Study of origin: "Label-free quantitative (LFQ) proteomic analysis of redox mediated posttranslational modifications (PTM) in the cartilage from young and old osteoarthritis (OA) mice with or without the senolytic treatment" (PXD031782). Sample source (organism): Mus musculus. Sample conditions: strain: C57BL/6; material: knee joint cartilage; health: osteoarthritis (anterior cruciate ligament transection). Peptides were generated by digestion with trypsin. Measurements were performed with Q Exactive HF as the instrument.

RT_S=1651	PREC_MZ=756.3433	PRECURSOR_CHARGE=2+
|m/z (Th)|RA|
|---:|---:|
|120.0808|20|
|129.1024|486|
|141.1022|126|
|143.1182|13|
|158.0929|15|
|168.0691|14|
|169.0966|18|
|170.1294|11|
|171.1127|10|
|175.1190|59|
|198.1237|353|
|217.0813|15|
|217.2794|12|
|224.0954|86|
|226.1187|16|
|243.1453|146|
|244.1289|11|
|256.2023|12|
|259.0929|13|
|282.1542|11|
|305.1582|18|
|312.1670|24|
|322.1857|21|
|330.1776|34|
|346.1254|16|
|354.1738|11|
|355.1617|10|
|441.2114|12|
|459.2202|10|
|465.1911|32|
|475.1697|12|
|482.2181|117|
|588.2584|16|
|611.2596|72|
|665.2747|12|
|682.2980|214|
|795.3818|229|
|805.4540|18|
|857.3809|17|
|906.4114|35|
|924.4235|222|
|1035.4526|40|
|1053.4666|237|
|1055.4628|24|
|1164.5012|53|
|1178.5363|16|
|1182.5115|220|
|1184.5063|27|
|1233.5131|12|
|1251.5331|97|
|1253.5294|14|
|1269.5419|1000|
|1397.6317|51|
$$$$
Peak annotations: 175.1190 = y1 +R, 322.1857 = y2 +F, 482.2181 = y3 +C(+57.02), 611.2596 = y4 +E, 682.2980 = y5 +A, 795.3818 = y6 +L, 924.4235 = y7 +E, 1053.4666 = y8 +E, 1182.5115 = y9 +E, 1269.5419 = y10 +S, 1397.6317 = y11 +K, 243.1453 = b2 +(+57.02)-GK, 330.1776 = b3 +S, 459.2202 = b4 +E, 588.2584 = b5 +E, 158.0929 = y1-NH3, 305.1582 = y2-NH3, 465.1911 = y3-NH3, 665.2747 = y5-NH3, 906.4114 = y7-H2O, 1035.4526 = y8-H2O, 1164.5012 = y9-H2O, 1251.5331 = y10-H2O, 226.1187 = b2-NH3, 312.1670 = b3-H2O, 441.2114 = b4-H2O, 217.0813 = internal SE, 259.0929 = internal EE, 346.1254 = internal SEE, 475.1697 = internal SEEE, 120.0808 = Imm-F
Possible peptides:
  (+57.02)-GKSEEELAEC(+57.02)FR 0.90
Modifications: carbamidomethylation on the N-terminus and carbamidomethylation on C10 | Elemental formula: C62H98N18O24S | Error: -0.1 ppm | Share of listed intensity explained: 70% | Cleavages seen: 11 of 11 | Source protein: Troponin C, skeletal muscle (Tnnc2, P20801) | Organism: Mus musculus | Neutral mass: 1510.672 Da | Residues whose order the peaks leave open: none